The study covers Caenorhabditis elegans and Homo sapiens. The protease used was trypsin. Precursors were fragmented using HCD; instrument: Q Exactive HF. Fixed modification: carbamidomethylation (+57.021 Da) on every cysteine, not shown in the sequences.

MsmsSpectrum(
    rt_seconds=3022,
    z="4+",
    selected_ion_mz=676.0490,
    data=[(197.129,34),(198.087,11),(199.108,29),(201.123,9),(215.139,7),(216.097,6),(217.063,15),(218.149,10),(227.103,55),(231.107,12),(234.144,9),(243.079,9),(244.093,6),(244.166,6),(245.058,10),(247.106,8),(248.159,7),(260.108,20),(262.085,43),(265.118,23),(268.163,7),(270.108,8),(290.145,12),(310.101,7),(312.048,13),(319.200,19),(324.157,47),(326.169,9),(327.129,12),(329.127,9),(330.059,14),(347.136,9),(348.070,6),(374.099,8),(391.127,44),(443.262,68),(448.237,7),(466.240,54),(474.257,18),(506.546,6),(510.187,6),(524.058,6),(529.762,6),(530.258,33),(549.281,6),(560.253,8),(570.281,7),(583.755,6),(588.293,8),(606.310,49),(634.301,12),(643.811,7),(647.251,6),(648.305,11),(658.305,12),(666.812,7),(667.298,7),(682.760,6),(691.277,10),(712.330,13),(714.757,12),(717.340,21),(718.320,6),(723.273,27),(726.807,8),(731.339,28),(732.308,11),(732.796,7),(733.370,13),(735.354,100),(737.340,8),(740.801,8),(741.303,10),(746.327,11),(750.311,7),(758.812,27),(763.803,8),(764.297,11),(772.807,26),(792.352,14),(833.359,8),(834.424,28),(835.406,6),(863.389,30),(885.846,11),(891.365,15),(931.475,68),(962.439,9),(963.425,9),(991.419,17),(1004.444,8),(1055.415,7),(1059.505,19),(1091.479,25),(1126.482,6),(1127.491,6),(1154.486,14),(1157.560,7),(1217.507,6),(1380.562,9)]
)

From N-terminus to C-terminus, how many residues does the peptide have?
25 residues in total.

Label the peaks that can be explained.
mz,ion
218.149,y2 +AK
319.200,y3 +T
448.237,y4 +E
549.281,y5 +T
606.310,y6 +G
735.354,y7 +E
834.424,y8 +V
931.475,y9 +P
466.240,y9²⁺
1157.560,y11 +PE
262.085,b2 +M[Oxidation]N
391.127,b3 +E
723.273,b13²⁺
772.807,b14²⁺ +V
885.846,b16²⁺ +PE
1127.491,b21²⁺
201.123,y2-NH3
588.293,y6-H2O
717.340,y7-H2O
718.320,y7-NH3
570.281,y11-H2O²⁺
198.087,b2-CH4SO
245.058,b2-NH3
327.129,b3-CH4SO
374.099,b3-NH3
714.757,b13-NH3²⁺
763.803,b14-H2O²⁺
764.297,b14-NH3²⁺
324.157,internal PEP
326.169,internal VPE

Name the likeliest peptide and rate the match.
M[Oxidation]NEYGTSGEHEHGVPEPVEGTETAK
Chance of being right: 99%

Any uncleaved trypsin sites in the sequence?
No missed cleavages.

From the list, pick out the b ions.
b2, b3, b13, b14, b16 and b21.